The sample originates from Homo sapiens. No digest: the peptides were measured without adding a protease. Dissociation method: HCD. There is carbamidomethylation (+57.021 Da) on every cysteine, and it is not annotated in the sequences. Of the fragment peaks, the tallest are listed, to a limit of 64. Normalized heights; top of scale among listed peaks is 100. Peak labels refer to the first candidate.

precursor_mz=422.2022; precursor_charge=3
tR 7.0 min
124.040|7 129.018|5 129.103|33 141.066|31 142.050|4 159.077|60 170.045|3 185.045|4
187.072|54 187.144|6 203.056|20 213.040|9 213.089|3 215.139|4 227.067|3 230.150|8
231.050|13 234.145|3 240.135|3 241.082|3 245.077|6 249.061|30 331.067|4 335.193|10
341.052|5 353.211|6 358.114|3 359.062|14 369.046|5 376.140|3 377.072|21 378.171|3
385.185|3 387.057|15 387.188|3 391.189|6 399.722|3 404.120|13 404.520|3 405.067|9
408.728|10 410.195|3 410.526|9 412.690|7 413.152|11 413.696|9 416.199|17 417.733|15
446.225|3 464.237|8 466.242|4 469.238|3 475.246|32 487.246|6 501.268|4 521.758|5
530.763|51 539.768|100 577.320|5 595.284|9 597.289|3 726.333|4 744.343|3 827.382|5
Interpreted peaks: 159.077 [a2], 187.072 [b2], 227.067 [internal-ED-H2O], 230.150 [internal-TK], 234.145 [y2], 245.077 [internal-ED], 335.193 [y3], 353.211 [y6++], 408.728 [y7-H2O++], 416.199 [prec-H2O+++], 417.733 [y7++], 446.225 [y4-H2O], 464.237 [y4], 466.242 [y8-H2O++], 475.246 [y8++], 530.763 [y9-H2O++], 539.768 [y9++], 577.320 [y5], 595.284 [y10-H2O++]
Sequence: GEEDEKLETKS (99%)
Monoisotopic mass: 1263.5830 Da
Precursor mass error: +1.4 ppm
Explained intensity: 53%
Bond coverage: 8 of 10
From protein: Transmembrane protein 65 (TMEM65, Q6PI78)
Observed mass: 1263.585 Da